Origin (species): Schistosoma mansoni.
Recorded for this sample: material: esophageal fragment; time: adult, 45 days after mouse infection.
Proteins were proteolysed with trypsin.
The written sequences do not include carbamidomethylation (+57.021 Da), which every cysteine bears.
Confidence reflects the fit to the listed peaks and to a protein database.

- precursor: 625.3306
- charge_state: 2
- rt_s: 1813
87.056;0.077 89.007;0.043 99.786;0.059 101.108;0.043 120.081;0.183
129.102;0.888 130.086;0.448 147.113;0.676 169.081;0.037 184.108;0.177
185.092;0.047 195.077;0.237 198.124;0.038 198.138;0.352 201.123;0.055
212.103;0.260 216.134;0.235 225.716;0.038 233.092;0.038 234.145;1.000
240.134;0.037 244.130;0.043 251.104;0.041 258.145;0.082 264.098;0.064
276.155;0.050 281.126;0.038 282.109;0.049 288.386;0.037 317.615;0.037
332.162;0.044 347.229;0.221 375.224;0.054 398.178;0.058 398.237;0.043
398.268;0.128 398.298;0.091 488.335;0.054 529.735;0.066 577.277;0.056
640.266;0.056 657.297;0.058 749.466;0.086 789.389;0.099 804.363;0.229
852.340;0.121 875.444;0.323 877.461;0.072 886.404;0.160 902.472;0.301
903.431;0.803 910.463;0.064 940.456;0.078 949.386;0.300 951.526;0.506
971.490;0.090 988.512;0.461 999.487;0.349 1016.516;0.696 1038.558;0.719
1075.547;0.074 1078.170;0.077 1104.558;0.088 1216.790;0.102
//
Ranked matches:
1) NPSSDRFVLSK, 99%
Mods: none
Formula: C54H88N16O18
Precursor mass error: +0.3 ppm
Bond coverage: 8 of 10
Observed mass: 1248.647 Da
Residues whose order the peaks leave open: N1-P2, S4-D5
Fragment annotation: 234.145 = y2, 129.102 = y1-H2O, 903.431 = b8, 1038.558 = y9, 1016.516 = b9, 147.113 = y1, 951.526 = y8, 130.086 = y1-NH3, 999.487 = b9-NH3, 212.103 = b2, 195.077 = b2-NH3, 216.134 = y2-H2O, 804.363 = b7, 347.229 = y3, 120.081 = imm(F), 184.108 = a2, 886.404 = b8-NH3, 749.466 = y6, 87.056 = a1, 657.297 = b6, 640.266 = b6-NH3, 201.123 = int(LS), 282.109 = b3-NH3, 185.092 = int(PS), 101.108 = imm(K), 281.126 = b3-H2O